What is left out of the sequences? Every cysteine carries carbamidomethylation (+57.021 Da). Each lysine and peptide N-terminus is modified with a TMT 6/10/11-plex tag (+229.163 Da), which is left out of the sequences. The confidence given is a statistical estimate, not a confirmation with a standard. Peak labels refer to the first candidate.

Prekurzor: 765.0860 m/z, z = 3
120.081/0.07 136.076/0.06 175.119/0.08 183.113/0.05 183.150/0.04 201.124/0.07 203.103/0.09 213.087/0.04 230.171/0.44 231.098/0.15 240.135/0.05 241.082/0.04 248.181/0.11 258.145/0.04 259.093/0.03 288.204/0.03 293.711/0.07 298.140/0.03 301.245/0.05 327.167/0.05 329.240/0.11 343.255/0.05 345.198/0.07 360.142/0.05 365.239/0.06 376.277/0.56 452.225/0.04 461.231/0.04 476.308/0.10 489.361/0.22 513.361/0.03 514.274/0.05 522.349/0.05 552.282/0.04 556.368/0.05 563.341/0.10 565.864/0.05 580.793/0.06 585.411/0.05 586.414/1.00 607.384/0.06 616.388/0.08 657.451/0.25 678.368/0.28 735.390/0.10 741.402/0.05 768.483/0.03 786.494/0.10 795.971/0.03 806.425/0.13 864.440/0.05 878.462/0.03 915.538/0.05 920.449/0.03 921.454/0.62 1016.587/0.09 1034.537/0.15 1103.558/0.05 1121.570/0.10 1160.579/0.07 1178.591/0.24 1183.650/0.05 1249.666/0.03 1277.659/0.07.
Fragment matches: y3 (586.414); b7 (921.454); y1 (376.277); whole tag (230.171); b4 (678.368); y4 (657.451); b10 (1178.591); y2 (489.361); b8 (1034.537); internal TE (231.098); b6 (806.425); b1 (329.240); b2 (476.308); b5 (735.390); b3 (563.341); b9 (1121.570); y5 (786.494); y7 (1016.587); internal TE-CO (203.103); y3(2+) (293.711); immonium F (120.081); internal LS (201.124); b10-H2O (1160.579); b11 (1277.659); y6 (915.538); internal TEE (360.142); b9-H2O (1103.558); internal LSG-H2O (240.135); a1 (301.245); internal LS-H2O (183.113); internal EE-H2O (241.082); internal TE-H2O (213.087); internal LSG (258.145); internal EE (259.093); a11 (1249.666); internal EAP (298.140); y5-H2O (768.483)
Ranking:
1. VFSN[Deamidated]GADLSGVTEEAPLK (almost certain, 99%)
Mods: deamidation on N4
Molecular formula: C96[13C]8H167N21[15N]2O34
Monoisotopic mass: 2292.2255 Da
Mass error: +4.7 ppm
Explained intensity: 80%
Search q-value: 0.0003
Protein match: Alpha-1-antitrypsin (SERPINA1, P01009)
Taxon: Homo sapiens
Precursor neutral mass: 2292.236 Da
Order not fixed by the main ion series: none

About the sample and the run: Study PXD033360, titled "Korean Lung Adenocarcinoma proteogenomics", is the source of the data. Sample from Homo sapiens. Conditions of this sample: material: lung tissue; clinical group: never-smoker lung adenocarcinoma without EGFR or ALK alteration; extract: tryptic peptides, high-pH reversed-phase fraction, global proteome; fraction: 20. Proteins were proteolysed with trypsin. How were the spectra acquired? On Q Exactive, using HCD.